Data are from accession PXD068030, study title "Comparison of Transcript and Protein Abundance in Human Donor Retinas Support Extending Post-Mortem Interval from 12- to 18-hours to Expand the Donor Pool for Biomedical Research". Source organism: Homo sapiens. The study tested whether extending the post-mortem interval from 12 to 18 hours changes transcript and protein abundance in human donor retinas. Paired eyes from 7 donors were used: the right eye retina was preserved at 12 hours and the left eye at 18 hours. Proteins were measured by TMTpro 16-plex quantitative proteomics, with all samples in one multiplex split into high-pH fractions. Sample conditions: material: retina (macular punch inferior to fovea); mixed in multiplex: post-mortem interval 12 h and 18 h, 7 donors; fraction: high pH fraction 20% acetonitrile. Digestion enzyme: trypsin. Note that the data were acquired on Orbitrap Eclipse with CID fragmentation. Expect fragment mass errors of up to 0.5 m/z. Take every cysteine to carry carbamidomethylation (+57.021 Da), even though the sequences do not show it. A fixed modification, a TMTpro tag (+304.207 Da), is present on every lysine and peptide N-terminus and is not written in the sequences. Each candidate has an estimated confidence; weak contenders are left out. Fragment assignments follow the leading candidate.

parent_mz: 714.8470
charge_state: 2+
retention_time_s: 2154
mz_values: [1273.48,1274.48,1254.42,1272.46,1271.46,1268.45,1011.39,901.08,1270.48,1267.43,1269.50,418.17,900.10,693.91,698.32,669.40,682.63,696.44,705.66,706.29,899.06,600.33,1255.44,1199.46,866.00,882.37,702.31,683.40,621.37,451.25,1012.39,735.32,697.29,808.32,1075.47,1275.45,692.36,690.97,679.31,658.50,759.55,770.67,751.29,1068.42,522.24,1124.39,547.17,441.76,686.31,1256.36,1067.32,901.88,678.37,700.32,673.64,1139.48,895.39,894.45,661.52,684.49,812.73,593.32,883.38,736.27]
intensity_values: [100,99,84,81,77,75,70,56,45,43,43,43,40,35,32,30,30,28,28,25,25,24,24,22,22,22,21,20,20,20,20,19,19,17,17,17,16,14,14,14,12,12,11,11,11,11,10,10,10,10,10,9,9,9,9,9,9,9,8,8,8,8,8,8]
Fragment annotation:
ion	m/z
y4	418.17
y5 +E	547.17
y6 +F	693.91
y7 +N	808.32
y9 +CV	1067.32
b2 +GC	522.24
b3 +V	621.37
b4 +N	735.32
b5 +F	882.37
b6 +E	1011.39
b7 +G	1068.42
b8 +A	1139.48
b9 +D	1254.42
a3	593.32
precursor-H2O++	705.66
b4 13C	736.27
b5 13C	883.38
b6 13C	1012.39
b9 13C	1255.44
Best candidate: GCVNFEGADR - 99%
Precursor mass error: +0.5 ppm
Intensity explained: 27%
Bond coverage: 9 of 9
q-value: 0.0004
Protein match: Interferon regulatory factor 2-binding protein 1 (IRF2BP1, Q8IU81)
Measured neutral mass: 1427.679 Da